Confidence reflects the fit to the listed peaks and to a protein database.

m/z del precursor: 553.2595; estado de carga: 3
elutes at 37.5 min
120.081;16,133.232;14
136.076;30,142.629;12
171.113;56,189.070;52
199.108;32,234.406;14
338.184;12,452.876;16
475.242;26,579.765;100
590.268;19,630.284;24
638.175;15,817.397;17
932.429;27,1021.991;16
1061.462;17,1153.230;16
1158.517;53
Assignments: 136.076: imm. Y | 171.113: int(GL) | 189.070: b2 | 199.108: int(PT) | 338.184: y2 | 452.876: y11+++ | 475.242: y3 | 579.765: y9++ | 590.268: y4 | 630.284: y10++ | 817.397: y6 | 932.429: y7 | 1061.462: y8 | 1158.517: y9
Best candidate: MGLPTPEDNLDHYR, 99%
Modifications: none
Share of listed intensity explained: 82%
Protein: Dipeptidyl peptidase 4 (DPP4, P27487)
Species: Homo sapiens
Measured neutral mass: 1656.757 Da
Order not fixed by the main ion series: M1-G2, N9-L10, Y13-R14

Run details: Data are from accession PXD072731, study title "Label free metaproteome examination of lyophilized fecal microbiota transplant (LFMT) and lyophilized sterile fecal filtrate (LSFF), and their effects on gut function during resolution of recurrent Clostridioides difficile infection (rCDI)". The biological source of the sample is Homo sapiens. Protease for the digest: trypsin. The fragmentation method was HCD, and the measurements were made on Orbitrap Exploris 480.